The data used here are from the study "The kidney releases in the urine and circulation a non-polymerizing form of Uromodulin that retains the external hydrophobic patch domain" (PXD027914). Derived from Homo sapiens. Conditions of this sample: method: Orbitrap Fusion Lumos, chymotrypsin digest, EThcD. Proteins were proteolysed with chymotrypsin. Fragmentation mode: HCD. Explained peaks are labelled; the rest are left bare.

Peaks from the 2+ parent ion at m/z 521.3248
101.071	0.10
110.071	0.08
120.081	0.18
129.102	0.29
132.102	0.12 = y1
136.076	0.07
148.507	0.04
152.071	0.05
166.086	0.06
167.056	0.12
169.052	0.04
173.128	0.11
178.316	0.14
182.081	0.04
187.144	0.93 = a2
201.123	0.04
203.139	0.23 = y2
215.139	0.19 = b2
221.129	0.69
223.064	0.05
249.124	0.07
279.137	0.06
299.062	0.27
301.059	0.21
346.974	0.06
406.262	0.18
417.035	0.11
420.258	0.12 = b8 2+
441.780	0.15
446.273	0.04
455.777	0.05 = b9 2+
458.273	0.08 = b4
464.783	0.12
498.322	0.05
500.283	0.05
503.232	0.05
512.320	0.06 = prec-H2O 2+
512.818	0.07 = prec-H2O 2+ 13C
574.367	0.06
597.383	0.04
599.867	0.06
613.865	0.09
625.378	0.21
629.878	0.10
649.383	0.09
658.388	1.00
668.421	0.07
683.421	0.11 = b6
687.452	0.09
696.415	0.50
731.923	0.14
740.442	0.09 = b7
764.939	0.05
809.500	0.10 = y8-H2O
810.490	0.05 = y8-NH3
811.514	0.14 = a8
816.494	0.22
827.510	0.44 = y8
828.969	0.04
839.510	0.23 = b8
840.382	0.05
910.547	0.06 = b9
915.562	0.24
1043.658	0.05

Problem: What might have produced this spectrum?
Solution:
1. TISRPKGVAL (99%)